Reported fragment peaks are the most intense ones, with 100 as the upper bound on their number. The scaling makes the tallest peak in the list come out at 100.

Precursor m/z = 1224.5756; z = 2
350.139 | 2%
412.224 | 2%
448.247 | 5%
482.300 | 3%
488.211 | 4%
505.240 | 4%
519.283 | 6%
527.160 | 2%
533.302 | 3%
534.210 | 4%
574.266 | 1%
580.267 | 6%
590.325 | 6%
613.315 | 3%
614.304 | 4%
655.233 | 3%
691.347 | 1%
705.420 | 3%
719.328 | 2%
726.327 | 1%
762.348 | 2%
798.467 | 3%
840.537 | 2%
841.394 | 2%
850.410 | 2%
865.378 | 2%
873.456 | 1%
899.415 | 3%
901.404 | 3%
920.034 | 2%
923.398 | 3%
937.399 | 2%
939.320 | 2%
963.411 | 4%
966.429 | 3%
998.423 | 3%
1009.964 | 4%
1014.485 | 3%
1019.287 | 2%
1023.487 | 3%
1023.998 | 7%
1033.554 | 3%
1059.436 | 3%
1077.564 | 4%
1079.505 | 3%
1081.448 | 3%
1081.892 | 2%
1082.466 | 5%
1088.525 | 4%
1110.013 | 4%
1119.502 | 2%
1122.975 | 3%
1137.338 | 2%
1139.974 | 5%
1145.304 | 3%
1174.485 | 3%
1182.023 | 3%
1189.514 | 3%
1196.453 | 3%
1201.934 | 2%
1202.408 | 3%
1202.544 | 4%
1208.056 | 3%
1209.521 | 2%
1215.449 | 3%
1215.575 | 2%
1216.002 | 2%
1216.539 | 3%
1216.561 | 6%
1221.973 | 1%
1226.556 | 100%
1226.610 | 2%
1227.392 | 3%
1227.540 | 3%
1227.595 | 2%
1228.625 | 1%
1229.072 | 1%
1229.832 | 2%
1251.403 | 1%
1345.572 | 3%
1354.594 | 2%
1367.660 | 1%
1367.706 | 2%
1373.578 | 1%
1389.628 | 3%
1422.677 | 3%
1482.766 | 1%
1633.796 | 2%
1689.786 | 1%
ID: TQTVC[+71.0371]NFTDGALVQHQEWDGK (fairly high)
Modifications: propionamide on C5 | Calculated monoisotopic mass: 2447.1176 Da | Precursor error: +7.8 ppm | Matched intensity: 11% | Measured neutral mass: 2447.137 Da | Stretches of unproven order: T1-Q2, T3-V4, C5-F7, G10-A11, L12-Q14, Q16-E17, W18-K21
Ions assigned:
m/z 505.240: y4
m/z 762.348: y6 +QE
m/z 899.415: y7 +H
m/z 1367.660: y12
m/z 1009.964: y17++
m/z 1110.013: y19++ +TV
m/z 865.378: b7
m/z 966.429: b8 +T
m/z 1081.448: b9 +D
m/z 1209.521: b11 +GA
m/z 488.211: y4-NH3
m/z 412.224: b4-H2O
m/z 1215.575: parent-H2O++

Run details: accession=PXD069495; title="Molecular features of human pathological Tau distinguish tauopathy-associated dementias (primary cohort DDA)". The sample under study is from Homo sapiens. Sample details: material: cerebral cortex; clinical group: Alzheimer disease; extract: sarkosyl-insoluble fraction. Proteolytic enzyme: trypsin. Instrument: timsTOF Pro.